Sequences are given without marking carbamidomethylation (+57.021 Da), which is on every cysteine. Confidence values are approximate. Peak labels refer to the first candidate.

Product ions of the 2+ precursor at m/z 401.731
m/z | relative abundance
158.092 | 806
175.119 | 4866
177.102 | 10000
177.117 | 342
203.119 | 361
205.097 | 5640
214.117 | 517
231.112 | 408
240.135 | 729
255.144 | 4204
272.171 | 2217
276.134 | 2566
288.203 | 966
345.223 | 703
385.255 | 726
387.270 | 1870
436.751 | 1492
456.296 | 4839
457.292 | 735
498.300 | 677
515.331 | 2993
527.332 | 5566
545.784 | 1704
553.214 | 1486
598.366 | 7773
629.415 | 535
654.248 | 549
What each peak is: 177.102 -> a2; 598.366 -> y6; 205.097 -> b2; 527.332 -> y5; 175.119 -> y1; 456.296 -> y4; 255.144 -> y2-NH3; 276.134 -> b3; 272.171 -> y2; 158.092 -> y1-NH3; 385.255 -> y3; 214.117 -> int. AAA
Candidate sequences:
#1 GFAAALPR - 0.99
Calculated mass: 801.4497 Da | Source protein: Probable glycosyl transferase (PA5004, Q9HUG1) | Position in protein: 216-223 | Neutral mass: 801.447 Da

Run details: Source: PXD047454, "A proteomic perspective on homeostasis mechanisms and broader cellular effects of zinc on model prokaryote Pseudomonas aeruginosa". Sample: Pseudomonas aeruginosa PAO1. Proteomic study of how zinc availability affects Pseudomonas aeruginosa, comparing cultures grown in M9 minimal medium with or without 14.2 µM added Zn2+. Strain MPAO1 and a cntM knockout unable to make the zinc-complexing metabolite pseudopaline were used, with biological triplicates analysed by both DDA and DIA. The sample: material: cells; medium: M9 minimal medium; time: 16 h (mid-log phase). Digestion: trypsin. Data were collected on Q Exactive.